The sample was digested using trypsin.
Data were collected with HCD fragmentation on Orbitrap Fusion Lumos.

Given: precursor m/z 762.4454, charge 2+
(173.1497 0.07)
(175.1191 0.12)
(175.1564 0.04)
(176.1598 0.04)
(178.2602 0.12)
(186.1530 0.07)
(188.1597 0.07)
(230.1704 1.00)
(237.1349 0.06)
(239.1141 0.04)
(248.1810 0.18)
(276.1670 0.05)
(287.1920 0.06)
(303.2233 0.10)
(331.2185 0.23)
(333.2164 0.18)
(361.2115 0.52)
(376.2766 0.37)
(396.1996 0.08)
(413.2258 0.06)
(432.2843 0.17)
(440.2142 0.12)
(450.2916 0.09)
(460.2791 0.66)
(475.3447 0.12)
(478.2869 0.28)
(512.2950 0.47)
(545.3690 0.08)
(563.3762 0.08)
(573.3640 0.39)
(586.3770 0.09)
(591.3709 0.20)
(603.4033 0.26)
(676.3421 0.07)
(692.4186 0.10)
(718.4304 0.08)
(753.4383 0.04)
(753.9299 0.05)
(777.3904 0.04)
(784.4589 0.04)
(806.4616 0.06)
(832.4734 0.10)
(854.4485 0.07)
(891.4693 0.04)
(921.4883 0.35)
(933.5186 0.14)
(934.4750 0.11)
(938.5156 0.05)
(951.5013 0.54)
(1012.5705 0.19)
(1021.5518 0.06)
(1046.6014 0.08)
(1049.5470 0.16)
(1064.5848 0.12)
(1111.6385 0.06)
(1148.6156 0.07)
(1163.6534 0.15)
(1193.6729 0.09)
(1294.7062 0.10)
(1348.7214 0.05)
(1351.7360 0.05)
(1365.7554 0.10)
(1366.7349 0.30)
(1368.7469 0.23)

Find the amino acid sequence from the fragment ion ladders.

Since the precursor at m/z 762.4454 has charge 2+, its neutral mass is 1522.876 Da.

y series (read from the C-terminus; start 19.018, water plus a proton):
y1 376.2766: +357.2588 = K(+229.16)
y2 475.3447: +99.0681 = V
y3 603.4033: +128.0586 = Q
y4 718.4304: +115.0271 = D
y5 832.4734: +114.0430 = N
y6 933.5186: +101.0452 = T
y7 1046.6014: +113.0828 = L/I
y8 1193.6729: +147.0715 = F
Going from the last y ion to the whole peptide (MH+): 330.21 = T with the terminal +229.16

b ions in order from the N-terminus, measured from a proton (1.007):
b1 331.2185: +330.2112 = T with the terminal +229.16
b2 478.2869: +147.0684 = F
b3 591.3709: +113.0840 = L/I
b4 692.4186: +101.0477 = T
b5 806.4616: +114.0430 = N
b6 921.4883: +115.0267 = D
b7 1049.5470: +128.0587 = Q
b8 1148.6156: +99.0686 = V
Remainder from the last b ion to MH+ minus water: 357.26 = K(+229.16)

Assigned peptide [+229.1629]-TFLTNDQVK[+229.1629], theoretical mass 1522.876 Da. Telling L from I takes more than these masses.

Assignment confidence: 0.99
Peak labels: 376.2766: y(1), 475.3447: y(2), 603.4033: y(3), 718.4304: y(4), 832.4734: y(5), 933.5186: y(6), 1046.6014: y(7), 1193.6729: y(8), 331.2185: b(1), 478.2869: b(2), 591.3709: b(3), 692.4186: b(4), 806.4616: b(5), 921.4883: b(6), 1049.5470: b(7), 1148.6156: b(8), 586.3770: y(3)-NH3, 460.2791: b(2)-H2O, 573.3640: b(3)-H2O, 303.2233: a(1), 450.2916: a(2), 563.3762: a(3), 1021.5518: a(7), 753.4383: prec-H2O(2+), 753.9299: prec-NH3(2+), 230.1704: whole tag